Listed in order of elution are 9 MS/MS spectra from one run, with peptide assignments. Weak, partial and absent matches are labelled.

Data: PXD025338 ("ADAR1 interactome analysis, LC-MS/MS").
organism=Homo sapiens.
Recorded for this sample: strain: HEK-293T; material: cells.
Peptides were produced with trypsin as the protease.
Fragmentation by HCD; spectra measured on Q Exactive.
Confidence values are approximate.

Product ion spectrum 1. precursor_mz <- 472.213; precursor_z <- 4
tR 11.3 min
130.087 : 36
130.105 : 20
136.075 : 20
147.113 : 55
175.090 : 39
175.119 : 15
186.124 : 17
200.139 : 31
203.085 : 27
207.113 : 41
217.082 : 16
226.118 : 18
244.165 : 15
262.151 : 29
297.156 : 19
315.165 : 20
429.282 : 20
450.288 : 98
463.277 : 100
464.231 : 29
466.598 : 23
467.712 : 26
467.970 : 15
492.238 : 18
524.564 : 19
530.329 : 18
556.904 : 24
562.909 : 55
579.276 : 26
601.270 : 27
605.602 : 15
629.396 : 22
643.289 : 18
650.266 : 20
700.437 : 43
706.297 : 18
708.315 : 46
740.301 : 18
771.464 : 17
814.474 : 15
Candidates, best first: unknown

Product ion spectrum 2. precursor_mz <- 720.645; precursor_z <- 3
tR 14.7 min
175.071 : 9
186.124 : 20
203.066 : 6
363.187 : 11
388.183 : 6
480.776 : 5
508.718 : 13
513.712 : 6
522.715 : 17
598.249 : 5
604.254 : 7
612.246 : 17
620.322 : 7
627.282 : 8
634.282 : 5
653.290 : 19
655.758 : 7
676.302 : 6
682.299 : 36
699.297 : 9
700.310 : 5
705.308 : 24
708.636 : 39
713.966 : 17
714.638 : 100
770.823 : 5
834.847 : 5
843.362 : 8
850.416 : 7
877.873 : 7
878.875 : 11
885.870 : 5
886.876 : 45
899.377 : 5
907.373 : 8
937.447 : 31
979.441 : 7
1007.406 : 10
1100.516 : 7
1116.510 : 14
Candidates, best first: {"DSGKSEESSH(+15.99)YSTEKESEK": "low, 50%"}
Ion assignments:
175.07	a2
186.12	int(GK)
203.07	b2
363.19	y3
388.18	b4
604.25	b6
612.25	b11^2
620.32	y5
627.28	y10^2
634.28	y16^3
653.29	y17^3
655.76	b12^2
682.30	y18^3
705.31	y12-H2O^2
714.64	parent-H2O^3
834.85	b15^2
843.36	y14^2
850.42	y7
877.87	y15-H2O^2
886.88	y15^2
899.38	b16^2
907.37	b9
937.45	y8
979.44	y17^2
1007.41	b18^2
1100.52	y9

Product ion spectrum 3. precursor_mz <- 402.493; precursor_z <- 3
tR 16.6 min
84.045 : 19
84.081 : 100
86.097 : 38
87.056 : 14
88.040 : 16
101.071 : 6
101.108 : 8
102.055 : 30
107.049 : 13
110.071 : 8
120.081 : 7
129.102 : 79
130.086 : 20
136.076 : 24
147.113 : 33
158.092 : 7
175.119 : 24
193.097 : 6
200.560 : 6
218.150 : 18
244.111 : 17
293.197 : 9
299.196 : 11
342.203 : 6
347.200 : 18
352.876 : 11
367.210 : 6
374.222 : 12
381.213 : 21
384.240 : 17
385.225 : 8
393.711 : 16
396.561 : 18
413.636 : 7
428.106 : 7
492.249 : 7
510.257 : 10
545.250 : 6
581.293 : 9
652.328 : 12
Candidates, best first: {"NKEEAAEYAK + an iron(III) ion in place of three protons (+52.911 Da) (site open)": "fairly high, 90%"}
Ion assignments:
84.05	imm. E-H2O
84.08	imm. K-NH3
87.06	a1
101.11	imm. K
102.06	imm. E
129.10	y1-H2O
130.09	y1-NH3
136.08	imm. Y
147.11	y1
218.15	y2
381.21	y3
492.25	y4-H2O
510.26	y4
581.29	y5
652.33	y6

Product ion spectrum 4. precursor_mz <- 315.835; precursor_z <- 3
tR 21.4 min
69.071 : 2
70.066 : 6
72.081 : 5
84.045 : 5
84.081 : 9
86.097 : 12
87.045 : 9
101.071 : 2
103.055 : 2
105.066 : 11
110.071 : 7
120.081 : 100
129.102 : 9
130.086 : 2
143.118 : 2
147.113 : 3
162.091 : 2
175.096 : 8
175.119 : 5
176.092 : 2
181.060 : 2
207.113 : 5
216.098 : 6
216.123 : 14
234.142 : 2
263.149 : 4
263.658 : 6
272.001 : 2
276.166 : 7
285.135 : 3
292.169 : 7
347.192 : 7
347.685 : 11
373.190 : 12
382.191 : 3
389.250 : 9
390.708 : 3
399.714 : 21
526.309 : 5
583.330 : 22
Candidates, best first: {"FSQGHLTR": "high, 99%"}
Formula: C41H64N14O12
Ion assignments:
84.05	imm. Q-NH3
86.10	imm. L/I
101.07	imm. Q
110.07	imm. H
120.08	imm. F
175.12	y1
207.11	a2
216.10	int(SQ)
263.66	y4^2
276.17	y2
292.17	y5^2
347.19	y6-H2O^2
347.69	y6-NH3^2
389.25	y3
390.71	y7-H2O^2
399.71	y7^2
526.31	y4
583.33	y5

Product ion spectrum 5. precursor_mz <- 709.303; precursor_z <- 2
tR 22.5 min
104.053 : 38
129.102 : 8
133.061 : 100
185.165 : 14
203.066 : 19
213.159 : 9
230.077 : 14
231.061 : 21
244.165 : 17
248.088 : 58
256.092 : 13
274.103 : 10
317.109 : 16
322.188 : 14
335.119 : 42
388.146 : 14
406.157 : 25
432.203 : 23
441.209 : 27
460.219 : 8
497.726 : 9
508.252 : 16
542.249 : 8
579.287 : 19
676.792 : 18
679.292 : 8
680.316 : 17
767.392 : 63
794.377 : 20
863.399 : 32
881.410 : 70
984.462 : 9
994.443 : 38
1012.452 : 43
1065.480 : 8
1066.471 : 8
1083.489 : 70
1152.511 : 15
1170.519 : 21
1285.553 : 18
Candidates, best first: {"ALHGEATNSMASDN": "high, 99%"}
Formula: C55H88N18O24S
Ion assignments:
104.05	imm. M
133.06	y1
203.07	int(SD)
230.08	y2-H2O
231.06	y2-NH3
248.09	y2
256.09	int(ASD-H2O)
274.10	int(ASD)
317.11	y3-H2O
322.19	b3
335.12	y3
388.15	y4-H2O
406.16	y4
432.20	b9-H2O^2
441.21	b9^2
497.73	b10-H2O^2
508.25	b5
542.25	b11^2
579.29	b6
794.38	b8
863.40	b9-H2O
881.41	b9
984.46	a10
994.44	b10-H2O
1012.45	b10
1065.48	b11-H2O
1066.47	b11-NH3
1083.49	b11
1152.51	b12-H2O
1170.52	b12
1285.55	b13

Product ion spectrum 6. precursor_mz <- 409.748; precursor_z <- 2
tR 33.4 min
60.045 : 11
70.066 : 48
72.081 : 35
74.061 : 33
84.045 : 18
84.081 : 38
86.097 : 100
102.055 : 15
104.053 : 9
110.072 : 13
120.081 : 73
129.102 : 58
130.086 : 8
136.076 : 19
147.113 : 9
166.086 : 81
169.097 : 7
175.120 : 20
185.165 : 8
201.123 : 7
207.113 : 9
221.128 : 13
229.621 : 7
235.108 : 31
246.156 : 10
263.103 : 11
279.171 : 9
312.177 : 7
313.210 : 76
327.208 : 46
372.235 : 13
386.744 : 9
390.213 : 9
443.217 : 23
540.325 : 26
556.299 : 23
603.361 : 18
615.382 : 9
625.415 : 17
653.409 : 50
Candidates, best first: {"SKRPALF": "fairly high, 85%"}
Formula: C38H63N11O9
Ion assignments:
60.05	a1
70.07	imm. P
84.08	imm. K-NH3
86.10	imm. L/I
120.08	imm. F
166.09	y1
169.10	int(PA)
279.17	y2
327.21	b6^2
372.24	b3
540.33	b5
603.36	y5
625.42	a6
653.41	b6

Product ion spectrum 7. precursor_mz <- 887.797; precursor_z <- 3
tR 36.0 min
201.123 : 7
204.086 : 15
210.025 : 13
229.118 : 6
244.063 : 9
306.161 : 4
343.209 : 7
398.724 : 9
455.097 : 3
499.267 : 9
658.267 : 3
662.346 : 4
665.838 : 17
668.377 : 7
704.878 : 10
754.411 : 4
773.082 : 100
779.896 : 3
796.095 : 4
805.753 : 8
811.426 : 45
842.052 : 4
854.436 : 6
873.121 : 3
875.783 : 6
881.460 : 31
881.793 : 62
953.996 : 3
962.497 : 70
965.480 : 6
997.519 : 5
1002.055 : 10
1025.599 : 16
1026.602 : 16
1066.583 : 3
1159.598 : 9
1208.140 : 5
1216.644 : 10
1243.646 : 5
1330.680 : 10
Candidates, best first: {"VEN(+0.98)GQEPVIKLENRQEARPEPAR with an M+1 precursor": "medium, 80%", "VENGQ(+0.98)EPVIKLENRQEARPEPAR with an M+1 precursor": "very low, 5%"}
Ion assignments for the first candidate:
201.12	a2
229.12	b2
343.21	y3
398.72	y7^2
658.27	b6
662.35	y11^2
773.08	y20^3
811.43	y21^3
854.44	y22^3
881.46	parent-H2O^3
881.79	parent-NH3^3
1002.06	y17^2
1066.58	y18^2
1159.60	b20^2
1216.64	y21^2
1243.65	b22^2

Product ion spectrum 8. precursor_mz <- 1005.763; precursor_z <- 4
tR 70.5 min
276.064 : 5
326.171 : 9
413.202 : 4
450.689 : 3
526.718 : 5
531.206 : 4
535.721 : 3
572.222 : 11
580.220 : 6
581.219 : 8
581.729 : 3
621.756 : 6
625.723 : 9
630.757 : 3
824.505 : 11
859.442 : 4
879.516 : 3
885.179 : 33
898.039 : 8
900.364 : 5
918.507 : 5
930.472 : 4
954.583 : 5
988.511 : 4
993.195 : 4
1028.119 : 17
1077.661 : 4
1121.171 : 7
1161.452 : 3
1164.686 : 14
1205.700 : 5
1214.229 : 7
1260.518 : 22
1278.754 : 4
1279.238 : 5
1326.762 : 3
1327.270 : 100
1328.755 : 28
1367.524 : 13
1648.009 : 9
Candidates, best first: {"DC(+57.02)GC(+57.02)KP(+15.99)C(+57.02)IC(+57.02)TVPEVSSVFIFPPKPKDVLTITLTPK": "very low, 35%"}
Ion assignments:
276.06	b2
326.17	int(VPE)
413.20	int(PEVS)
625.72	b10-H2O^2
824.51	y15^2
885.18	y24^3
898.04	y16^2
954.58	y17^2
1028.12	y18^2
1077.66	y19^2
1121.17	y20^2
1164.69	y21^2
1205.70	y22-NH3^2
1214.23	y22^2
1278.75	y23^2
1327.27	y24^2
1367.52	b11
1648.01	y15

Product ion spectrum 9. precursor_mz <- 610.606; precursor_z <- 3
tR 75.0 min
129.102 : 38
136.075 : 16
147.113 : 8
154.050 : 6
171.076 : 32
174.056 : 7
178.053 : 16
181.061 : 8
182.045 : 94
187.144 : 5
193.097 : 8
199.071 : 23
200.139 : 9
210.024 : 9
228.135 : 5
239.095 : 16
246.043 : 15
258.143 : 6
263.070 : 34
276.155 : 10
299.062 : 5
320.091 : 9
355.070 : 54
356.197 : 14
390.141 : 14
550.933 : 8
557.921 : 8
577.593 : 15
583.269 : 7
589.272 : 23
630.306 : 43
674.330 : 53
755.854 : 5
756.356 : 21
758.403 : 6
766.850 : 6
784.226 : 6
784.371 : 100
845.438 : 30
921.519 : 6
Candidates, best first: {"DM(+15.99)GYGNW(+31.99)ISKPQEEK": "fairly high, 85%"}
Formula: C78H116N20O29S
Ion assignments:
129.10	y1-H2O
136.08	imm. Y
147.11	y1
199.07	b2-CH4SO
258.14	y2-H2O
263.07	b2
276.16	y2
320.09	b3
390.14	int(GNW(+31.99))
589.27	parent-CH4SO^3
630.31	y5
674.33	y11^2
755.85	y12^2
758.40	y6
784.37	y13^2
845.44	y7